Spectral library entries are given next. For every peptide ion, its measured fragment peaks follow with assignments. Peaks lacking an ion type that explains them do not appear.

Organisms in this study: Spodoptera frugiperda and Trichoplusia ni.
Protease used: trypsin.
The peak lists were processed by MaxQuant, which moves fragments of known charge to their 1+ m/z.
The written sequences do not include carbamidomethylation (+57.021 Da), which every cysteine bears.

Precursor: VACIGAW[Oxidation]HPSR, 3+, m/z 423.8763
1. m/z: 110.072 | I: 376 Imm-H
2. m/z: 133.043 | I: 418 Imm-C(cam)
3. m/z: 143.118 | I: 976 a2
4. m/z: 171.113 | I: 390 b2
5. m/z: 175.119 | I: 323 y1
6. m/z: 204.080 | I: 94 int. AC-CO
7. m/z: 232.075 | I: 295 int. AC
8. m/z: 246.127 | I: 740 int. CI-CO
9. m/z: 248.635 | I: 113 y4(2+)
10. m/z: 274.122 | I: 111 int. CI
11. m/z: 331.143 | I: 284 b3
12. m/z: 340.666 | I: 196 y5-H2O(2+)
13. m/z: 342.177 | I: 85 y3-NH3
14. m/z: 359.204 | I: 901 y3
15. m/z: 468.199 | I: 99 int. GAW[Oxidation]H
16. m/z: 496.263 | I: 376 y4
17. m/z: 680.321 | I: 150 y5-H2O
18. m/z: 698.337 | I: 189 y5
19. m/z: 769.373 | I: 138 y6
20. m/z: 809.375 | I: 68 y7-NH3
21. m/z: 826.395 | I: 1000 y7
22. m/z: 939.479 | I: 199 y8
Confidence: very likely

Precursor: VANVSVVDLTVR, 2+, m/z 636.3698
1. m/z: 175.122 | I: 346 y1
2. m/z: 285.156 | I: 474 b3
3. m/z: 375.232 | I: 66 y3
4. m/z: 488.321 | I: 345 y4
5. m/z: 603.348 | I: 121 y5
6. m/z: 702.416 | I: 314 y6
7. m/z: 801.488 | I: 225 y7
8. m/z: 888.515 | I: 1000 y8
9. m/z: 987.586 | I: 167 y9
10. m/z: 1101.627 | I: 127 y10
Confidence: near certain